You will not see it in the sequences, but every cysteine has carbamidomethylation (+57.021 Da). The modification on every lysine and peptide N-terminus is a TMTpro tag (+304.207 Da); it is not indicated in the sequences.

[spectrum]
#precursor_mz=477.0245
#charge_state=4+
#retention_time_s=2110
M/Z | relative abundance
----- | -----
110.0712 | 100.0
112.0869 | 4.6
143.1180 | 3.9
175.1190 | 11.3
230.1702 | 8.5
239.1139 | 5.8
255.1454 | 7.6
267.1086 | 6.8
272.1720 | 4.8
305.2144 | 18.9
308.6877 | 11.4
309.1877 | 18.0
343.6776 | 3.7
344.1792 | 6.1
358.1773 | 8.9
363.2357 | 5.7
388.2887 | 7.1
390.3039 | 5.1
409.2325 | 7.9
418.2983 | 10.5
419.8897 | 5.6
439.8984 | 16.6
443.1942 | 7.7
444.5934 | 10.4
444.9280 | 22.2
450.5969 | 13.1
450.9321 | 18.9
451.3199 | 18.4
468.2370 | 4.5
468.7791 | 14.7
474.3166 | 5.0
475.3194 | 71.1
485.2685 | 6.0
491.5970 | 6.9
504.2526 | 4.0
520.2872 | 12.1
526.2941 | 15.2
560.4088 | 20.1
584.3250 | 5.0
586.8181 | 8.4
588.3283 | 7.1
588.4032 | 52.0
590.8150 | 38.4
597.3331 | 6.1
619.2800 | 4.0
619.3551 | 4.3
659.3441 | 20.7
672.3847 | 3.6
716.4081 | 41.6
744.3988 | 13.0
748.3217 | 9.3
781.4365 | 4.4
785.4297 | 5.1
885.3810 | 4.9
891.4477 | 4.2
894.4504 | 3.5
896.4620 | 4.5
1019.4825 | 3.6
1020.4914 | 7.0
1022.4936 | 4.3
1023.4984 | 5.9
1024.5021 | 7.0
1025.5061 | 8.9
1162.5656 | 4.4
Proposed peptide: LGIHEDSQNRK
How sure: 99%
PTMs: only the fixed ones
Formula: C69[13C]14H139N21[15N]4O25
Error: -1.9 ppm
Taxon: Homo sapiens
Precursor neutral mass: 1904.069 Da
Residues whose order the peaks leave open: S7-R10
Fragment assignments: immonium H 110.0712, immonium R-NH3 112.0869, int(HE-CO) 239.1139, int(HE) 267.1086, intact tag 305.2144, b_4^2 363.2357, a_1 390.3039, b_1 418.2983, y_8^3 439.8984, y_1 451.3199, y_5^2 468.7791, b_2 475.3194, b_6^2 485.2685, y_6^2 526.2941, a_3 560.4088, b_3 588.4032, y_7^2 590.8150, y_8^2 659.3441, y_10^2 744.3988

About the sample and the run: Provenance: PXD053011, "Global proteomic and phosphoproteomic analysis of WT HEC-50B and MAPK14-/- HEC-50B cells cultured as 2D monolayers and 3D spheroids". Sample: Homo sapiens. Sample conditions: strain: HEC-50B; material: cells; time: 12 days culture; extract: phosphopeptides (Fe-NTA enrichment); mixed conditions: wild type and MAPK14 knockout, 2D monolayer and 3D spheroid; fraction: 1. Proteolytic enzyme: trypsin. For these measurements the instrument was Orbitrap Exploris 480 and fragmentation was done by HCD.